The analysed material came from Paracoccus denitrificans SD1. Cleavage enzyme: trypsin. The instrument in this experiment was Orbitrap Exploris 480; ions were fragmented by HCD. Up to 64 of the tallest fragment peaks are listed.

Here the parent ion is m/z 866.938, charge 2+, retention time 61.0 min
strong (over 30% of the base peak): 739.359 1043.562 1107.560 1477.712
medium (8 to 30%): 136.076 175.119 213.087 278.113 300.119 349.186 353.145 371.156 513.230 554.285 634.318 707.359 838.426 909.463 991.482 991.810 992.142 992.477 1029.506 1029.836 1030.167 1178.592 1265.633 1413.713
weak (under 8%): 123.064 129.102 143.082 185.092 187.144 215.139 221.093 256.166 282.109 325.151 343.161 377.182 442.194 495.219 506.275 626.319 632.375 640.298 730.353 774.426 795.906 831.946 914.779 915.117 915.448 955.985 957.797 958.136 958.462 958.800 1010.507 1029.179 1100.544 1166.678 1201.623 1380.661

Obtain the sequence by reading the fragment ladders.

For the precursor at m/z 866.938 in charge state 2+, the neutral mass is 1731.861 Da.

y fragments, read from the C-terminus, starting with one water and one proton (19.018):
y1 175.119: +156.101 = R
y? 506.275: +331.156 = an open gap
y? 838.426: +332.151 = an open gap
y? 909.463: +71.037 = A
y? 1010.507: +101.044 = T
y? 1107.560: +97.053 = P
y? 1178.592: +71.032 = A
y? 1265.633: +87.041 = S
y? 1380.661: +115.028 = D
y? 1477.712: +97.051 = P
Last y ion to whole peptide (MH+): 255.16 = a gap that may be R + V (this step gives no order)

With a proton (1.007) as the starting point, the b ladder from the N-terminus reads:
b2 143.082: +142.075 = perhaps A + A
b3 256.166: +113.084 = L/I
b? 626.319: +370.153 = an open gap

Sequence with mass gaps: [142.075]LPDSAPTA[332.151][331.156]R. L is written for L/I.

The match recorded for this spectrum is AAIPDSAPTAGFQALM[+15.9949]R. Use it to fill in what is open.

- AA: calculated 142.074, observed 142.075
- GFQ: calculated 332.148, observed 332.151
- ALM[+15.9949]: calculated 331.157, observed 331.156
Peptide mass: 1731.861 Da (calculated).

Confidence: confident, 99%
Annotated peaks:
143.082 → b2
175.119 → y1
256.166 → b3
282.109 → internal PDS-H2O
300.119 → internal PDS
371.156 → internal PDSA
377.182 → internal TAGF
506.275 → y4
554.285 → y10²⁺
626.319 → b7
707.359 → y14-CH4SO²⁺
730.353 → y14-H2O²⁺
739.359 → y14²⁺
774.426 → y7-CH4SO
795.906 → y15²⁺
838.426 → y7
909.463 → y8
1010.507 → y9
1043.562 → y10-CH4SO
1107.560 → y10
1178.592 → y11
1265.633 → y12
1380.661 → y13
1413.713 → y14-CH4SO
1477.712 → y14